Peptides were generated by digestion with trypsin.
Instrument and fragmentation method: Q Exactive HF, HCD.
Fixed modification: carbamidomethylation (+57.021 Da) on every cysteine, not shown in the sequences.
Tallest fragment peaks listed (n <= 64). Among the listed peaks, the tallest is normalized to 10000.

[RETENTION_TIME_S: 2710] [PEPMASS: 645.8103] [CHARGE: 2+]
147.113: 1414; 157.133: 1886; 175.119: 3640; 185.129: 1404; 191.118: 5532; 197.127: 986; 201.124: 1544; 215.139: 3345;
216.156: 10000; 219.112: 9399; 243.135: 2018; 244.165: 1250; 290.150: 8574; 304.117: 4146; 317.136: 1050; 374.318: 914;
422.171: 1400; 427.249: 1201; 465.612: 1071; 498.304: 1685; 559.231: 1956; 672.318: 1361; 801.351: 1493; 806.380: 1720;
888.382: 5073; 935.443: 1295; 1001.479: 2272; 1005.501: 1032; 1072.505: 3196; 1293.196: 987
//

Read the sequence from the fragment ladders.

A neutral mass of 1289.606 Da follows from the precursor at m/z 645.8103 with charge 2+.

Series: y; read from: C-terminus; start: water plus a proton (19.018):
y1 147.113: +128.095 = K
y3 422.171: +275.058 = possibly C(+57.02) + D
y4 559.231: +137.060 = H
y5 672.318: +113.087 = L/I
y6 801.351: +129.033 = E
y7 888.382: +87.031 = S
y8 1001.479: +113.097 = L/I
y9 1072.505: +71.026 = A
What is left from the last y ion to MH+: 218.11 = possibly A + F

b ions read from the N-terminal end; the starting point is a proton (1.007):
b2 219.112: +218.105 = possibly A + F
b3 290.150: +71.038 = A

From these steps alone: {218.105}ALSELH{275.058}K. Any L could be I.

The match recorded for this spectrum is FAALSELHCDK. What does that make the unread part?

Gap 218.105 -> FA (218.106)
Gap 275.058 -> C[+57.0215]D (275.058)
Peptide mass: 1289.607 Da (calculated).

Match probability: 0.99
What each peak is: [(147.113, "y1"), (422.171, "y3"), (559.231, "y4"), (672.318, "y5"), (801.351, "y6"), (888.382, "y7"), (1001.479, "y8"), (1072.505, "y9"), (219.112, "b2"), (290.150, "b3"), (191.118, "a2"), (157.133, "int(AL-28)"), (185.129, "int(AL)"), (201.124, "int(LS)"), (215.139, "int(EL-28)"), (243.135, "int(EL)")]